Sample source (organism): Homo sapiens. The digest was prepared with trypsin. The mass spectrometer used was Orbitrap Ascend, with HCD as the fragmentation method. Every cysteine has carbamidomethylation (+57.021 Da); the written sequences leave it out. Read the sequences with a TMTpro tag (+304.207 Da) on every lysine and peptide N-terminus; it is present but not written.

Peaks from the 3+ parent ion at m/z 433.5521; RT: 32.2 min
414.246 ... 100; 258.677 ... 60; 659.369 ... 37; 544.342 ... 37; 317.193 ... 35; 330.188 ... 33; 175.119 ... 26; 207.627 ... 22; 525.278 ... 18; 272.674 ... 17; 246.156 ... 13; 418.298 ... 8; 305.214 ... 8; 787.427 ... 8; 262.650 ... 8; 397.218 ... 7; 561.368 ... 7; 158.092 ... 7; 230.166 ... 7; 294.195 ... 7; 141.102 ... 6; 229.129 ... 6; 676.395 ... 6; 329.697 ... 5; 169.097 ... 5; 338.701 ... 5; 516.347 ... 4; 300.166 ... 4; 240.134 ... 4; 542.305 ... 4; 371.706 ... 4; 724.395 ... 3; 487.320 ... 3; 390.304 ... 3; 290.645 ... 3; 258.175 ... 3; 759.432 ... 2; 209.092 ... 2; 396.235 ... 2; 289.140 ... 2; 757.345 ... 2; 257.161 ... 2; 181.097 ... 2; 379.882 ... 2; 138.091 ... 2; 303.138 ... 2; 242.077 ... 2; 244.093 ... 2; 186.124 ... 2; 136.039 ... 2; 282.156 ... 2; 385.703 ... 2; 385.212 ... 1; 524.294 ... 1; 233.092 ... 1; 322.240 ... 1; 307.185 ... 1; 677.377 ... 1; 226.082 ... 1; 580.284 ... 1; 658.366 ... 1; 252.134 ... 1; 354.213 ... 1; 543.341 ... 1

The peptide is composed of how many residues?
Number of residues: 9.

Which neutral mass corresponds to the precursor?
By the relation M = (m/z − 1.00728) × 3, M is 1297.634 Da.

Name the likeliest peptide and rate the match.
LS[Phospho]GDQPAAR (prob. 99%)

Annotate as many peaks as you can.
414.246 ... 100 y4+; 258.677 ... 60 ?; 659.369 ... 37 b4-H3PO4+; 544.342 ... 37 b3-H3PO4+; 317.193 ... 35 y3+; 330.188 ... 33 ?; 175.119 ... 26 y1+; 207.627 ... 22 y4++; 525.278 ... 18 y5-NH3+; 272.674 ... 17 ?; 246.156 ... 13 y2+; 418.298 ... 8 b1+; 305.214 ... 8 cleaved tag; 787.427 ... 8 b5-H3PO4+; 262.650 ... 8 ?; 397.218 ... 7 y4-NH3+; 561.368 ... 7 ?; 158.092 ... 7 y1-NH3+; 230.166 ... 7 ?; 294.195 ... 7 ?; 141.102 ... 6 int(PA-CO); 229.129 ... 6 y2-NH3+; 676.395 ... 6 ?; 329.697 ... 5 ?; 169.097 ... 5 int(PA); 338.701 ... 5 ?; 516.347 ... 4 ?; 300.166 ... 4 y3-NH3+; 240.134 ... 4 int(PAA); 542.305 ... 4 y5+; 371.706 ... 4 ?; 724.395 ... 3 ?; 487.320 ... 3 b2-H3PO4+; 390.304 ... 3 a1+; 290.645 ... 3 ?; 258.175 ... 3 ?; 759.432 ... 2 ?; 209.092 ... 2 ?; 396.235 ... 2 y4-H2O+; 289.140 ... 2 ?; 757.345 ... 2 b4+; 257.161 ... 2 ?; 181.097 ... 2 ?; 379.882 ... 2 ?; 138.091 ... 2 ?; 303.138 ... 2 ?; 242.077 ... 2 ?; 244.093 ... 2 int(DQ); 186.124 ... 2 ?; 136.039 ... 2 ?; 282.156 ... 2 ?; 385.703 ... 2 ?; 385.212 ... 1 ?; 524.294 ... 1 ?; 233.092 ... 1 ?; 322.240 ... 1 ?; 307.185 ... 1 ?; 677.377 ... 1 ?; 226.082 ... 1 ?; 580.284 ... 1 ?; 658.366 ... 1 ?; 252.134 ... 1 ?; 354.213 ... 1 ?; 543.341 ... 1 ?

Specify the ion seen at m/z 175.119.
The signal at m/z 175.119 is annotated y1+: the last residue (R), charge 1+.

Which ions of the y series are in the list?
y1, y2, y3, y4 and y5.